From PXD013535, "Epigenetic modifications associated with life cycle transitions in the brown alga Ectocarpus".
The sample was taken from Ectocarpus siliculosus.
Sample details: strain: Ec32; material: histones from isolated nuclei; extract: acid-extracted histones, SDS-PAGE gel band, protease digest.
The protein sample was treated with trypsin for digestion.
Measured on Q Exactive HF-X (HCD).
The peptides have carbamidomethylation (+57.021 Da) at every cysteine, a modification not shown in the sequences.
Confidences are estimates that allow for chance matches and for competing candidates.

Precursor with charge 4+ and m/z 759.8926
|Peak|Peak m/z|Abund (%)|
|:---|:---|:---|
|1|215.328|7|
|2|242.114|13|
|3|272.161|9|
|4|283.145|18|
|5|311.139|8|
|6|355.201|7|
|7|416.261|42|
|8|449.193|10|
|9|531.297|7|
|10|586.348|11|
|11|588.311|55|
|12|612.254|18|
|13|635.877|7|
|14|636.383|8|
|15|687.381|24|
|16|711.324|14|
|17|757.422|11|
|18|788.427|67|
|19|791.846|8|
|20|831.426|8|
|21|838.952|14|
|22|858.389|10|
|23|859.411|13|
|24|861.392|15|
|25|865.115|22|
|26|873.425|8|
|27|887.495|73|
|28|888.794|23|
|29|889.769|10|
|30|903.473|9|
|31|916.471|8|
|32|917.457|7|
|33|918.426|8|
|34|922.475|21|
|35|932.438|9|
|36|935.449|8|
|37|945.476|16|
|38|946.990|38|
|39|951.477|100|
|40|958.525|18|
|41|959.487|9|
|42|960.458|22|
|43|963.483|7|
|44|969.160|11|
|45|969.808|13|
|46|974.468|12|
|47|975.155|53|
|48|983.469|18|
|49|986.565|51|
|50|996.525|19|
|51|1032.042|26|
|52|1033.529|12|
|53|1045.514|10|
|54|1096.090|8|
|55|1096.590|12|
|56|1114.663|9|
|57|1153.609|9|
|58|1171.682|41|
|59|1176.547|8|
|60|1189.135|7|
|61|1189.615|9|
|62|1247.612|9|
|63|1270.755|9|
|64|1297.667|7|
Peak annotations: 416.261: y4, 531.297: y5, 588.311: y6, 687.381: y7, 788.427: y8, 887.495: y9, 986.565: y10, 1114.663: y11, 1171.682: y12, 586.348: y12 2+, 1270.755: y13, 635.877: y13 2+, 757.422: y15 2+, 838.952: y16 2+, 903.473: y17 2+, 946.990: y18 2+, 996.525: y19 2+, 1032.042: y20 2+, 1096.090: y21 2+, 1153.609: y22 2+, 1189.135: y23 2+, 831.426: y24 3+, 865.115: y25 3+, 888.794: y26 3+, 922.475: y27 3+, 951.477: y28 3+, 975.155: y29 3+, 272.161: b3, 974.468: b10, 1045.514: b11, 355.201: b4-H2O, 636.383: y13 2+ M+1, 1096.590: y21 2+ M+1
Peptide: IASTATDADKAVSEYNEVGKVVTVGDGIAR
Chance of being right: 99%
PTMs: none
Molecular formula: C129H214N36O48
Theoretical neutral mass: 3035.5411 Da
Error: +0.1 ppm
Intensity explained: 70%
Observed mass: 3035.541 Da
Order not fixed by the main ion series: N16-E17, G27-R30